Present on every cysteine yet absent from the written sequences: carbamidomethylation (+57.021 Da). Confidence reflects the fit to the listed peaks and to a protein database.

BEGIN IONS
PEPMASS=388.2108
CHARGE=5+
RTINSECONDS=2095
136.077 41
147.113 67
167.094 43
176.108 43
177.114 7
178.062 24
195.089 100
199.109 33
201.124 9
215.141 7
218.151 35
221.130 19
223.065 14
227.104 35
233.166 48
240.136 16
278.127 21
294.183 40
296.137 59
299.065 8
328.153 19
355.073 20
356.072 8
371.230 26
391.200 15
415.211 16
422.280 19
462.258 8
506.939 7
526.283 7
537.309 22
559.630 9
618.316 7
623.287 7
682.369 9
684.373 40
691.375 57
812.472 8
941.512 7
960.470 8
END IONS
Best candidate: LFTGHPETLEKFDKFK [99%]
Mods: none
Chemical formula: C92H137N21O25
Monoisotopic mass: 1936.0094 Da
Mass error: +4.2 ppm
Matched intensity: 49%
Backbone bonds with an ion: 10 of 15
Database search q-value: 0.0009
Fragment ions: 147.11 y_1; 233.17 a_2; 278.13 int(TGH-18); 294.18 y_2; 296.14 int(TGH); 328.15 int(PET); 371.23 int(LEK); 391.20 int(KFD); 422.28 y_3; 462.26 y_7-18^2; 506.94 y_12^3; 537.31 y_4; 559.63 y_14^3; 682.37 y_11-18^2; 684.37 y_5; 691.38 y_11^2; 812.47 y_6; 941.51 y_7

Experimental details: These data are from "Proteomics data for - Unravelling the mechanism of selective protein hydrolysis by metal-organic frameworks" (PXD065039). Species: Bos taurus. The sample: material: purified myoglobin; treatment: UiO-66 hydrolysis. The peptides come from proteins digested with trypsin. Recorded on Q Exactive HF.